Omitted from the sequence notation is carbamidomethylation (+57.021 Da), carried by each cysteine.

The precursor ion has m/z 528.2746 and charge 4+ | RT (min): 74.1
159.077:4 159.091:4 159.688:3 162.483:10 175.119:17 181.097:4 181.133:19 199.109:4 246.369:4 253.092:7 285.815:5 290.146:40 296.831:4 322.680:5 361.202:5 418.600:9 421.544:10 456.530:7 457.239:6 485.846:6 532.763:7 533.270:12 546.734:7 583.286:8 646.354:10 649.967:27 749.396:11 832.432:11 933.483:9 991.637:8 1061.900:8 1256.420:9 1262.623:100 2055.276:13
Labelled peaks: 175.119 y1, 290.146 y2, 533.270 y4, 646.354 y5, 832.432 y6, 933.483 y7, 532.763 y8²⁺, 583.286 y9²⁺, 1262.623 y10, 421.544 y10³⁺, 749.396 b7, 181.097 int PT-H2O, 199.109 int PT, 253.092 int HD, 159.091 immonium W
First choice: AKHDPSLVPTMTWLKDDR (99%)
Chemical formula: C93H148N26O28S
Monoisotopic mass: 2109.0677 Da
Precursor error: +0.8 ppm
Intensity explained: 61%
Bond coverage: 10 of 17
Neutral mass: 2109.069 Da

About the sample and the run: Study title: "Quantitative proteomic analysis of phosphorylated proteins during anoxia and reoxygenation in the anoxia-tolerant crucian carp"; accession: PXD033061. Species of origin: Carassius carassius. Experimental condition: material: brain; extract: phosphopeptides (TiO2 enrichment). The sample was digested using trypsin. The data come from Q Exactive.